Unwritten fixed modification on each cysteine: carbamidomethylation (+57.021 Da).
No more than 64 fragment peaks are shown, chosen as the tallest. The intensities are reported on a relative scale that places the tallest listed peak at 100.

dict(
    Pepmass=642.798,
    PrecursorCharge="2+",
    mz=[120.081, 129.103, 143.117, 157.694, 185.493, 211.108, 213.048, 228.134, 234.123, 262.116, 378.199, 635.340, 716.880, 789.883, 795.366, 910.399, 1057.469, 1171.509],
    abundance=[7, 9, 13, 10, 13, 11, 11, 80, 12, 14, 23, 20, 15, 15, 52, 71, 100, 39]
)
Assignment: INFDCASVGSSK
Confidence in the match: 99%
Next best: n/a
Mods: only the fixed ones
Formula: C53H85N15O20S
Cleavages seen: 6 of 11
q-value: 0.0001
Protein match: DALR anticodon-binding domain-containing protein 3 (LOC113499931, A0A7E5W758)
Observed mass: 1283.581 Da
Residues the ladder does not order: A6-V8, G9-K12
Peak assignments: {"378.199": "y4", "635.340": "y7", "795.366": "y8", "910.399": "y9", "1057.469": "y10", "1171.509": "y11", "228.134": "b2", "129.103": "y1-H2O", "211.108": "b2-NH3", "120.081": "F immonium"}

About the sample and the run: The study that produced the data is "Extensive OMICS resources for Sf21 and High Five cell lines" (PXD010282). Species in the dataset: Spodoptera frugiperda and Trichoplusia ni. Cleavage enzyme: trypsin. Processing: isotope clusters collapsed and converted to charge 1; other peaks left as measured.